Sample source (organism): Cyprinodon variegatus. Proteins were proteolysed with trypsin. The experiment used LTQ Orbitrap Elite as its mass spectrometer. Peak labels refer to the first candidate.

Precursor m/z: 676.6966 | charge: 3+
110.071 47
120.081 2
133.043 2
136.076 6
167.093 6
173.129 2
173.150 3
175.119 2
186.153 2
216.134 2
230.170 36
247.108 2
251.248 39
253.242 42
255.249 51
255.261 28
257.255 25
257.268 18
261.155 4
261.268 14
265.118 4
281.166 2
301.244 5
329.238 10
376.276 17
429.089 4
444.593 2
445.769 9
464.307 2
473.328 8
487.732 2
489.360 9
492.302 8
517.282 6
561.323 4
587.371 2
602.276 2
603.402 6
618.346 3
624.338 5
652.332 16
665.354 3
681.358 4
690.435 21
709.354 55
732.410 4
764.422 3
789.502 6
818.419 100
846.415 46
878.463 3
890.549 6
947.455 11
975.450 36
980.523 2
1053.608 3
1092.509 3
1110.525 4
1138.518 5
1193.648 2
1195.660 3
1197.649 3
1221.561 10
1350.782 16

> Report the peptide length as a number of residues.
The peptide has 13 residues.

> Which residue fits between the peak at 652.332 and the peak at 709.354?
Gap 57.022: glycine (G), residue mass 57.021.

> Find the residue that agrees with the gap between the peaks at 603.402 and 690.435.
The gap comes to 87.033. The residue that fits is serine (S), residue mass 87.032.

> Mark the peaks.
| m/z | ion |
|---|---|
| 110.071 | imm. H |
| 133.043 | imm. C(cam) |
| 136.076 | imm. Y |
| 230.170 | intact tag |
| 301.244 | a1 |
| 329.238 | b1 |
| 376.276 | y1 |
| 464.307 | a2 |
| 489.360 | y2 |
| 492.302 | b2 |
| 603.402 | y3 |
| 624.338 | a3 |
| 652.332 | b3 |
| 681.358 | a4 |
| 690.435 | y4 |
| 709.354 | b4 |
| 789.502 | y5 |
| 818.419 | a5 |
| 846.415 | b5 |
| 890.549 | y6 |
| 947.455 | a6 |
| 975.450 | b6 |
| 1053.608 | y7 |
| 1110.525 | a7 |
| 1138.518 | b7 |
| 1221.561 | b8-H2O |

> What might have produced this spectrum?
(tmt)-VYC(cam)GHEYTVSNLK(tmt)
Confidence: confident
Other candidates: none in contention